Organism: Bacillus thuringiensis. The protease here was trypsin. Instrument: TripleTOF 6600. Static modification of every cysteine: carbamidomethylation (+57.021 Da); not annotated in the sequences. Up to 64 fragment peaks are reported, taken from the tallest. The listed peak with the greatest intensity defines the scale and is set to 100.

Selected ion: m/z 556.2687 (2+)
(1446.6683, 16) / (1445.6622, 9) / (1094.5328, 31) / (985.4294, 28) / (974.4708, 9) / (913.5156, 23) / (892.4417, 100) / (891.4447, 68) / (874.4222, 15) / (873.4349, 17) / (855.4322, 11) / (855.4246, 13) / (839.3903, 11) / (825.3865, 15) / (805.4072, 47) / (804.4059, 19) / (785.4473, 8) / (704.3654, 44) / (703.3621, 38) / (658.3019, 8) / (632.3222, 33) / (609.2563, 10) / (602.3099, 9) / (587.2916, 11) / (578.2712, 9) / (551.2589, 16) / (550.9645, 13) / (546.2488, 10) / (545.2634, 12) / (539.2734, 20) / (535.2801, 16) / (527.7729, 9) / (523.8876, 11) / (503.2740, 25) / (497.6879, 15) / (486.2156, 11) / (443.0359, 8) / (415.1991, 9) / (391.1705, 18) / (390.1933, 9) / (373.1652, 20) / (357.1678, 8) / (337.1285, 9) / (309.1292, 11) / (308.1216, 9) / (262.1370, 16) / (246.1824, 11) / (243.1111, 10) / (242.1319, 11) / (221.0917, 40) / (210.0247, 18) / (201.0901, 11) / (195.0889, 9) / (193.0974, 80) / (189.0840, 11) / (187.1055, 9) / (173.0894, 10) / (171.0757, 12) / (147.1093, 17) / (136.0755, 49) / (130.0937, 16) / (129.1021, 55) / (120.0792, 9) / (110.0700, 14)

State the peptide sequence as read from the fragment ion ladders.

The neutral mass calculated from the precursor m/z 556.2687 and charge 2+ is 1110.523 Da.

y ions, from the C-terminus, starting at water plus a proton (19.018):
y2 262.1370: +243.1192 = a gap that fits D + K, or G + W, or R + S (order open)
y3 390.1933: +128.0563 = Q
y4 503.2740: +113.0807 = L/I
y5 632.3222: +129.0482 = E
y6 703.3621: +71.0399 = A
y7 804.4059: +101.0438 = T
y8 891.4447: +87.0388 = S
Taking the last y ion from MH+ leaves 220.09 = a gap that fits G + Y (order open)

Stepping through the b ions from the N-terminus, beginning from a proton (1.007):
b2 221.0917: +220.0844 = a gap that fits G + Y (order open)
b3 308.1216: +87.0299 = S
b 609.2563: +301.1347 = an unread stretch

Sequence with mass gaps: [220.0844 Da]STAELQ[243.1192 Da]. I and L are not distinguished.

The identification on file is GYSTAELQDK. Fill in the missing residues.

- GY: calculated 220.085, observed 220.0844
- DK: calculated 243.122, observed 243.1192
The peptide's calculated mass is 1110.519 Da.

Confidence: 0.99
Annotated peaks: 129.1021 y1-H2O+, 136.0755 immonium Y, 193.0974 a2+, 221.0917 b2+, 262.1370 y2+, 308.1216 b3+, 373.1652 y3-NH3+, 390.1933 y3+, 486.2156 internal-ELQD, 503.2740 y4+, 609.2563 b6+, 632.3222 y5+, 703.3621 y6+, 804.4059 y7+, 873.4349 y8-H2O+, 874.4222 y8-NH3+, 891.4447 y8+